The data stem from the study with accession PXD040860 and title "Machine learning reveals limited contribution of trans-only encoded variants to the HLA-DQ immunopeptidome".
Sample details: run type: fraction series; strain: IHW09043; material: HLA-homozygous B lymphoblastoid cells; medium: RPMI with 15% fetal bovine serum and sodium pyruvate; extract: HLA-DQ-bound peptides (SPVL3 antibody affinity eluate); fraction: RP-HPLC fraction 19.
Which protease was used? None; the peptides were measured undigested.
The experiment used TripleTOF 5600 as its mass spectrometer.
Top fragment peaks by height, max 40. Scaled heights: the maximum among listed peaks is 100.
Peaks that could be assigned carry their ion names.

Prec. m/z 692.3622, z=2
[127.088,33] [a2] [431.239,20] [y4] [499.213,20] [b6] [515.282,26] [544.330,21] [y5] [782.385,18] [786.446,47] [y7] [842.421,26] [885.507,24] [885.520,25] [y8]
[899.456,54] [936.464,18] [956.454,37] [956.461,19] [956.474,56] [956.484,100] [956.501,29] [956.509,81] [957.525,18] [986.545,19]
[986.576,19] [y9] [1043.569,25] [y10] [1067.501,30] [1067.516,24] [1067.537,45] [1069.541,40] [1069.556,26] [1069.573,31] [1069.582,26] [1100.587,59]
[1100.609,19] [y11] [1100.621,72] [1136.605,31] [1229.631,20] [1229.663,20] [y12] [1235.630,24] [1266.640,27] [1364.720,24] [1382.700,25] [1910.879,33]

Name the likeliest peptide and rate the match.
#1 GPEGGTVELIQGRA - 99%

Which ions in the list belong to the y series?
y4, y5, y7, y8, y9, y10, y11 and y12.

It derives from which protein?
Endoglin (ENG, P17813), residues 498 to 511.

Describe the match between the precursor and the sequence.
m/z calculated: 692.3650. Resulting error: -4.0 ppm.